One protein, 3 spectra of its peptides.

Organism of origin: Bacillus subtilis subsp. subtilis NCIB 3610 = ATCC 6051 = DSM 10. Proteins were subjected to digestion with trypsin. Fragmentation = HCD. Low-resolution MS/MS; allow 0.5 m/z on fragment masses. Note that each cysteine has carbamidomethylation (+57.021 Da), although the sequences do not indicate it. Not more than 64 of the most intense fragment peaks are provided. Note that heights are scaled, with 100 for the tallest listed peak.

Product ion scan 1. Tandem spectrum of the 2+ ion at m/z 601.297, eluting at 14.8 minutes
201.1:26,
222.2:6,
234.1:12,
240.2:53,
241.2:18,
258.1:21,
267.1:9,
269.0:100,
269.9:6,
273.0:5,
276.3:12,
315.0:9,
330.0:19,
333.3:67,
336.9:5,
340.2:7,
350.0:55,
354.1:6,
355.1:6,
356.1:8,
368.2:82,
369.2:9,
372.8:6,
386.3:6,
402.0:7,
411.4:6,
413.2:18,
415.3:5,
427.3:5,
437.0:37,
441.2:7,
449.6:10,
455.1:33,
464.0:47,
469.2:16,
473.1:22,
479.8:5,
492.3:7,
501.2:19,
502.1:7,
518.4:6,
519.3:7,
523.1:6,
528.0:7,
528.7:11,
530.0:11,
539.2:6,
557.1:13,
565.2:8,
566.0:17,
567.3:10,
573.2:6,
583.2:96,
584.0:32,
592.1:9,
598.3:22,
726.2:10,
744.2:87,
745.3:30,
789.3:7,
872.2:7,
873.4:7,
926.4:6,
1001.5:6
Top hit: AEEKPAYHEK, probability 99%
Ions assigned:
201.1:26 "b(2)",
222.2:6 "?",
234.1:12 "?",
240.2:53 "?",
241.2:18 "?",
258.1:21 "y(2)-H2O",
267.1:9 "?",
269.0:100 "?",
269.9:6 "?",
273.0:5 "?",
276.3:12 "y(2)",
315.0:9 "?",
330.0:19 "b(3)",
333.3:67 "?",
336.9:5 "?",
340.2:7 "?",
350.0:55 "?",
354.1:6 "?",
355.1:6 "?",
356.1:8 "?",
368.2:82 "?",
369.2:9 "?",
372.8:6 "y(6)^2+",
386.3:6 "?",
402.0:7 "?",
411.4:6 "?",
413.2:18 "y(3)",
415.3:5 "?",
427.3:5 "?",
437.0:37 "y(7)^2+",
441.2:7 "b(4)-NH3",
449.6:10 "?",
455.1:33 "?",
464.0:47 "b(8)^2+",
469.2:16 "?",
473.1:22 "?",
479.8:5 "?",
492.3:7 "?",
501.2:19 "y(8)^2+",
502.1:7 "?",
518.4:6 "?",
519.3:7 "?",
523.1:6 "?",
528.0:7 "?",
528.7:11 "?",
530.0:11 "?",
539.2:6 "?",
557.1:13 "?",
565.2:8 "?",
566.0:17 "y(9)^2+",
567.3:10 "?",
573.2:6 "?",
583.2:96 "?",
584.0:32 "?",
592.1:9 "prec-H2O^2+",
598.3:22 "a(6)",
726.2:10 "?",
744.2:87 "y(6)",
745.3:30 "y(6) isotope",
789.3:7 "b(7)",
872.2:7 "?",
873.4:7 "?",
926.4:6 "b(8)",
1001.5:6 "y(8)"

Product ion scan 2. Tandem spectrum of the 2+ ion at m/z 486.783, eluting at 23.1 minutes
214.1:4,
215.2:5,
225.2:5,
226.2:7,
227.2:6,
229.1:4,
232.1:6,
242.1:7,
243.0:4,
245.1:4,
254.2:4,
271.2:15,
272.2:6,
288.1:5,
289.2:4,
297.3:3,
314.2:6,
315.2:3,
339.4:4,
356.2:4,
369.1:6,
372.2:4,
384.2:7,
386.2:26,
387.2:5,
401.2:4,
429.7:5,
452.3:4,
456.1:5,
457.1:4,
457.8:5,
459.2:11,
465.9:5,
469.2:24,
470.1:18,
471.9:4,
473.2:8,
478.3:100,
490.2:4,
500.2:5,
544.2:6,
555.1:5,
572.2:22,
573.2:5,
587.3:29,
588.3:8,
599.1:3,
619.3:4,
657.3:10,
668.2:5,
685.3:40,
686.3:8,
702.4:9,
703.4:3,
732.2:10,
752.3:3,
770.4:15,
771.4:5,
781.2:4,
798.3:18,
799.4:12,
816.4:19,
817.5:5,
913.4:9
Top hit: RNDSVLLR, probability 99%
Ions assigned:
214.1:4 "?",
215.2:5 "?",
225.2:5 "?",
226.2:7 "?",
227.2:6 "?",
229.1:4 "?",
232.1:6 "?",
242.1:7 "?",
243.0:4 "?",
245.1:4 "?",
254.2:4 "b(2)-NH3",
271.2:15 "b(2) or y(2)-NH3",
272.2:6 "?",
288.1:5 "y(2)",
289.2:4 "?",
297.3:3 "?",
314.2:6 "?",
315.2:3 "?",
339.4:4 "?",
356.2:4 "?",
369.1:6 "b(3)-NH3",
372.2:4 "?",
384.2:7 "y(3)-NH3",
386.2:26 "b(3)",
387.2:5 "b(3) isotope",
401.2:4 "y(3)",
429.7:5 "?",
452.3:4 "?",
456.1:5 "b(4)-NH3",
457.1:4 "?",
457.8:5 "?",
459.2:11 "?",
465.9:5 "?",
469.2:24 "?",
470.1:18 "?",
471.9:4 "?",
473.2:8 "b(4)",
478.3:100 "?",
490.2:4 "?",
500.2:5 "y(4)",
544.2:6 "a(5)",
555.1:5 "b(5)-NH3",
572.2:22 "b(5)",
573.2:5 "b(5) isotope",
587.3:29 "y(5)",
588.3:8 "y(5) isotope",
599.1:3 "?",
619.3:4 "?",
657.3:10 "a(6)",
668.2:5 "b(6)-NH3",
685.3:40 "b(6)",
686.3:8 "b(6) isotope",
702.4:9 "y(6)",
703.4:3 "y(6) isotope",
732.2:10 "?",
752.3:3 "?",
770.4:15 "a(7)",
771.4:5 "?",
781.2:4 "?",
798.3:18 "b(7)",
799.4:12 "?",
816.4:19 "y(7)",
817.5:5 "y(7) isotope",
913.4:9 "?"

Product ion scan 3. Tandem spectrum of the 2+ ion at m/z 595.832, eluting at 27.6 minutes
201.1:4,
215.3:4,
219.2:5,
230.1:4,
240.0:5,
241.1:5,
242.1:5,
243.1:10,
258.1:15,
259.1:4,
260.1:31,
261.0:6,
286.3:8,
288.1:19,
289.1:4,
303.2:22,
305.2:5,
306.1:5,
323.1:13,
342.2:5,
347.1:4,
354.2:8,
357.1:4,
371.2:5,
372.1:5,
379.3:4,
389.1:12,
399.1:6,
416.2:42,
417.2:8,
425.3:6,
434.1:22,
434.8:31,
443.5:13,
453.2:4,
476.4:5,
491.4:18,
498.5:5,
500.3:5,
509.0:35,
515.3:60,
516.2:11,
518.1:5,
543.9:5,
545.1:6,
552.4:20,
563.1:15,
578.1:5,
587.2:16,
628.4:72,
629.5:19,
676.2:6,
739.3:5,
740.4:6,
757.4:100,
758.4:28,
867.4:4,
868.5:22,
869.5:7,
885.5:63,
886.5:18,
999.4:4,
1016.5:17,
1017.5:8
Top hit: SSMQEIVIKR, probability 99%
Ions assigned:
201.1:4 "?",
215.3:4 "?",
219.2:5 "?",
230.1:4 "?",
240.0:5 "?",
241.1:5 "?",
242.1:5 "?",
243.1:10 "?",
258.1:15 "?",
259.1:4 "?",
260.1:31 "?",
261.0:6 "?",
286.3:8 "?",
288.1:19 "b(3)-H2O",
289.1:4 "?",
303.2:22 "y(2)",
305.2:5 "?",
306.1:5 "b(3)",
323.1:13 "?",
342.2:5 "?",
347.1:4 "?",
354.2:8 "?",
357.1:4 "?",
371.2:5 "?",
372.1:5 "?",
379.3:4 "y(6)^2+",
389.1:12 "?",
399.1:6 "y(3)-NH3",
416.2:42 "y(3)",
417.2:8 "y(3) isotope",
425.3:6 "?",
434.1:22 "b(4)",
434.8:31 "?",
443.5:13 "y(7)^2+",
453.2:4 "?",
476.4:5 "?",
491.4:18 "?",
498.5:5 "?",
500.3:5 "?",
509.0:35 "y(8)^2+ or b(9)^2+",
515.3:60 "y(4)",
516.2:11 "y(4) isotope",
518.1:5 "?",
543.9:5 "?",
545.1:6 "b(5)-H2O",
552.4:20 "y(9)^2+",
563.1:15 "b(5)",
578.1:5 "?",
587.2:16 "?",
628.4:72 "y(5)",
629.5:19 "y(5) isotope",
676.2:6 "b(6)",
739.3:5 "?",
740.4:6 "y(6)-NH3",
757.4:100 "y(6)",
758.4:28 "y(6) isotope",
867.4:4 "y(7)-H2O",
868.5:22 "y(7)-NH3",
869.5:7 "y(7)-NH3 isotope",
885.5:63 "y(7)",
886.5:18 "y(7) isotope",
999.4:4 "?",
1016.5:17 "y(8) or b(9)",
1017.5:8 "?"

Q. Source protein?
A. Spore coat protein O (cotO, O31622).

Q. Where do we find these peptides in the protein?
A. SSMQEIVIKR (29-38), AEEKPAYHEK (48-57), RNDSVLLR (197-204).

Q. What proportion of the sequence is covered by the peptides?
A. Coverage = 28/227 residues = 12%.